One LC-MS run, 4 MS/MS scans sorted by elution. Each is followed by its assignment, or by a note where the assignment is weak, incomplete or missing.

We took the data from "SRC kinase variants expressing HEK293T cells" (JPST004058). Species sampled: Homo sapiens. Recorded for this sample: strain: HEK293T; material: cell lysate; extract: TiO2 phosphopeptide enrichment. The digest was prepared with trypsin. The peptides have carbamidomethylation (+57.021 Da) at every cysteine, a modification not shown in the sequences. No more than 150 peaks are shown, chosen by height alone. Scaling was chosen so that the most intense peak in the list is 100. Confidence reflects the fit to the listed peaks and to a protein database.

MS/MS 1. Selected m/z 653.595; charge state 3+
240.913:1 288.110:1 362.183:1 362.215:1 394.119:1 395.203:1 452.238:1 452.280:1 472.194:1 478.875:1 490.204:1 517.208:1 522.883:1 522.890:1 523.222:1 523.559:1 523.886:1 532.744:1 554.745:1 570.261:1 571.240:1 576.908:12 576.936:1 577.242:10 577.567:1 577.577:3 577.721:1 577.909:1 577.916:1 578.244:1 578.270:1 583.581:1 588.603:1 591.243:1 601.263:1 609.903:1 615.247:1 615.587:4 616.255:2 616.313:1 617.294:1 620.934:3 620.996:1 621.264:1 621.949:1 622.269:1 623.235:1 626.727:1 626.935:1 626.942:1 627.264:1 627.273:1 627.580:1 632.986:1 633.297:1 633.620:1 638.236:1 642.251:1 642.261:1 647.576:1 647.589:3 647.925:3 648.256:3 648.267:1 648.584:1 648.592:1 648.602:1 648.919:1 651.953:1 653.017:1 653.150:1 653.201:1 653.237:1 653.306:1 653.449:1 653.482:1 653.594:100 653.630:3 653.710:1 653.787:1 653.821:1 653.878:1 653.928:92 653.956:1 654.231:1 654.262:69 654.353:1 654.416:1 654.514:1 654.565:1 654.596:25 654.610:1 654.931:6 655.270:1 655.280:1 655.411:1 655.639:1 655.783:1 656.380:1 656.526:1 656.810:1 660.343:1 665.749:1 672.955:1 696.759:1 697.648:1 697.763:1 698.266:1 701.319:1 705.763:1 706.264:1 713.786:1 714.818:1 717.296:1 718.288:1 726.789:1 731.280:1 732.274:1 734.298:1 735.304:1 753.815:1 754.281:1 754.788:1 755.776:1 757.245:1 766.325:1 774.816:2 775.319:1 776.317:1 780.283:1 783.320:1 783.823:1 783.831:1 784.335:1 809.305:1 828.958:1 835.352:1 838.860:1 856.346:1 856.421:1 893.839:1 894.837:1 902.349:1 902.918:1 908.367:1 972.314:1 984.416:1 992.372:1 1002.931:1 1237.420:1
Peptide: DDYPSRGY[+79.9663]SDRDGYGR - 85%
Molecular formula: C78H112N25O33P; Organism: Homo sapiens
Fragment matches: y(3) 395.203, y(6)++ 362.183, y(13)++ 783.320, y(14)+++ 576.908, y(15)+++ 615.247, b(3) 394.119, b(6) 734.298, b(11)++ 696.759, b(12)++ 754.281, y(8)-NH3 908.367, y(13)-NH3++ 774.816, y(14)-NH3++ 856.346, b(6)-NH3 717.296, precursor-H3PO4+++ 620.934, precursor-H2O+++ 647.589, y(14)+++ M+1 577.242, y(14)+++ M+2 577.577, y(14)+++ M+3 577.909, y(14)+++ M+3 577.916, precursor-H3PO4+++ M+1 621.264, precursor-H2O+++ M+1 647.925, precursor-H2O+++ M+2 648.256, precursor-H2O+++ M+3 648.584, precursor-H2O+++ M+3 648.592, b(12)++ M+1 754.788, y(13)-NH3++ M+1 775.319, y(13)++ M+1 783.823

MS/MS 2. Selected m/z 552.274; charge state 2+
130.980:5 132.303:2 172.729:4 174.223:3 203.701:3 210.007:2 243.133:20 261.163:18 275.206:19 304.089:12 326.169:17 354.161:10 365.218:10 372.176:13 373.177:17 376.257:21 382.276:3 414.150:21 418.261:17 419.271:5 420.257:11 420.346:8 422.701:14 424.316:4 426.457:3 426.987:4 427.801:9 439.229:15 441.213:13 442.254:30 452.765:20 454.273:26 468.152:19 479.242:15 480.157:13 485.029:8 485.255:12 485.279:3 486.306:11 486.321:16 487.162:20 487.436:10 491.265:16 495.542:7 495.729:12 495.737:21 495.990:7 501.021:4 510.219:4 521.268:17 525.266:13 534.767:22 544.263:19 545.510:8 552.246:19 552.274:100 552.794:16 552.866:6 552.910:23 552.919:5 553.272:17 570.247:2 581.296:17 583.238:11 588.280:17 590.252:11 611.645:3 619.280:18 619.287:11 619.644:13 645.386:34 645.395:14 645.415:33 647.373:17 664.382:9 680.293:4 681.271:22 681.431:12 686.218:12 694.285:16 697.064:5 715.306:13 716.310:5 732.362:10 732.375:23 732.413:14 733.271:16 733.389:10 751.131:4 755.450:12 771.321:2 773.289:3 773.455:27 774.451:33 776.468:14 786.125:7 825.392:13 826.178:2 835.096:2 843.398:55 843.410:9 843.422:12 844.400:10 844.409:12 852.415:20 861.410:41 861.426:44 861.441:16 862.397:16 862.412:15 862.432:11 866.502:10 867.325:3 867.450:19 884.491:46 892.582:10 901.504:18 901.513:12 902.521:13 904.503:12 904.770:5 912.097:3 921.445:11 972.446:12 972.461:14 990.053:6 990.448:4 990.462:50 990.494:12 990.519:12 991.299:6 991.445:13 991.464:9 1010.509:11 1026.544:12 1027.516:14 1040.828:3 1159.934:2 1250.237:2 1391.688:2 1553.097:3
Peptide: LEELY[+79.9663]TKK - 99%
Molecular formula: C47H79N10O18P; Organism: Homo sapiens
Fragment matches: y(2) 275.206, y(3) 376.257, y(4) 619.287, y(5) 732.375, y(6) 861.410, y(7) 990.462, y(7)++ 495.729, b(2) 243.133, b(3) 372.176, b(4) 485.255, y(6)-H2O 843.398, y(6)-NH3++ 422.701, y(7)-H2O 972.446, b(3)-H2O 354.161, precursor++ 552.274, y(6)-H2O M+1 844.400

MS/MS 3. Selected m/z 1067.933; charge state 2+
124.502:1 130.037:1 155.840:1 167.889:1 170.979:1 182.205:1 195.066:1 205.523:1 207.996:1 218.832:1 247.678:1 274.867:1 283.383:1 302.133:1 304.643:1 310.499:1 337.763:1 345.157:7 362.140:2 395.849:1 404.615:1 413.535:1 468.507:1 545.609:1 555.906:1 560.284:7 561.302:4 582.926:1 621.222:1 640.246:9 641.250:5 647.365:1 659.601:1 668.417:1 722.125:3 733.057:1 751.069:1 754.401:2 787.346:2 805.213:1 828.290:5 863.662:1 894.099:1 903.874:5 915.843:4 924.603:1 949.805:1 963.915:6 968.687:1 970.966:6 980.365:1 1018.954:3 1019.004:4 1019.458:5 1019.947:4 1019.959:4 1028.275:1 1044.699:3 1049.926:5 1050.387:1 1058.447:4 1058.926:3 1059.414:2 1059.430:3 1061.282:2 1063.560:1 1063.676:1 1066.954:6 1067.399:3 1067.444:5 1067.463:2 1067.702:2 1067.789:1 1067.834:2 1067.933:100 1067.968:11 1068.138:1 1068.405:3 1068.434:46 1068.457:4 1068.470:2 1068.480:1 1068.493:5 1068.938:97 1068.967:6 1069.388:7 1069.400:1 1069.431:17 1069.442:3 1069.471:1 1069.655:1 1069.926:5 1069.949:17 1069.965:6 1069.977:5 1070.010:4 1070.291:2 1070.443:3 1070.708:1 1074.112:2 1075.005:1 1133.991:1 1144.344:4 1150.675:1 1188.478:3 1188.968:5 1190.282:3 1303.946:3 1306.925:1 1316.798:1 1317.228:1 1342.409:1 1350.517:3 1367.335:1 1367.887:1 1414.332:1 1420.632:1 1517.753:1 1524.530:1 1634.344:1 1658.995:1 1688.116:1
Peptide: IACKSPPPES[+79.9663]MDT[+79.9663]PTSTR - 35%; alternatively IACKS[+79.9663]PPPESMDT[+79.9663]PTSTR - 15%; alternatively IACKS[+79.9663]PPPES[+79.9663]MDTPTSTR - 5%
Fragment matches (top candidate): y(5) 561.302, b(3) 345.157, b(5) 560.284, b(7) 754.401, precursor-H3PO4++ 1018.954, precursor-H2O++ 1058.926, precursor-NH3++ 1059.414, precursor++ 1067.933, precursor-H3PO4++ M+1 1019.458, precursor-H3PO4++ M+2 1019.959, precursor-H2O++ M+1 1059.430

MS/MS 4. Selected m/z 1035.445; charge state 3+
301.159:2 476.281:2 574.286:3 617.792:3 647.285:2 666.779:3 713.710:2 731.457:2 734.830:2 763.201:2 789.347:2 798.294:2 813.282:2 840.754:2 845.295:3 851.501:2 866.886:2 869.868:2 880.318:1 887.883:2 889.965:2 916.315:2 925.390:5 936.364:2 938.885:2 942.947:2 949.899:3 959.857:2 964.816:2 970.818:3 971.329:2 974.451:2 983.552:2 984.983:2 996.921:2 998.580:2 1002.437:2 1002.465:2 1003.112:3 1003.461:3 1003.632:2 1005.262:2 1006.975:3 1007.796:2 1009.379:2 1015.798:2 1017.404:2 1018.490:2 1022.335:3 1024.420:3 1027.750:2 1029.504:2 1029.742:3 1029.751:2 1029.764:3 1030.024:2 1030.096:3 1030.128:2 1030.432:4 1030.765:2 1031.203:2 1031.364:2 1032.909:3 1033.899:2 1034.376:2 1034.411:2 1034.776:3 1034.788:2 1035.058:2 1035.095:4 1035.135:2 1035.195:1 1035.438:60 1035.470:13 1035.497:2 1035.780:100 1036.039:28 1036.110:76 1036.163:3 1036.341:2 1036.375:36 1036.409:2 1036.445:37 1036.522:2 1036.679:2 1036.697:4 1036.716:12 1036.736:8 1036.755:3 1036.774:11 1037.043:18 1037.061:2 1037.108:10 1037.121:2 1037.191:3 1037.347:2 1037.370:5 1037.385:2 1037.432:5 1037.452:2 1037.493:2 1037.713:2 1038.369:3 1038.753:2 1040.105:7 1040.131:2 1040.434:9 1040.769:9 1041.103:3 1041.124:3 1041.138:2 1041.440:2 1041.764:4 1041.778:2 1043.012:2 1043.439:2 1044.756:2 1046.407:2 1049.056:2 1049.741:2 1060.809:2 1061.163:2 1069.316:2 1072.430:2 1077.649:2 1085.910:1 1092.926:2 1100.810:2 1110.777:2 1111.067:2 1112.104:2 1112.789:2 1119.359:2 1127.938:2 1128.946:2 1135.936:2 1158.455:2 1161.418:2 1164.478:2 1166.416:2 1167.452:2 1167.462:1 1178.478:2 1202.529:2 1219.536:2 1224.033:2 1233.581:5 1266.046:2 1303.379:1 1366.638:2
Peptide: EQDNSES[+79.9663]PNGRTS[+79.9663]PLVSQNNEQGSTLR - 30%; alternatively EQDNS[+79.9663]ES[+79.9663]PNGRTSPLVSQNNEQGSTLR - 15%; alternatively EQDNS[+79.9663]ESPNGRTS[+79.9663]PLVSQNNEQGSTLR - 10%; alternatively EQDNSESPNGRT[+79.9663]S[+79.9663]PLVSQNNEQGSTLR - 5%
Fragment matches (top candidate): y(4) 476.281, y(9) 1018.490, y(11) 1233.581, y(22)++ 1266.046, b(16)++ 936.364, precursor-NH3+++ 1029.764, precursor+++ 1035.438, precursor-NH3+++ M+1 1030.096, precursor-NH3+++ M+2 1030.432, precursor-NH3+++ M+3 1030.765, precursor+++ M+1 1035.780, precursor+++ M+2 1036.110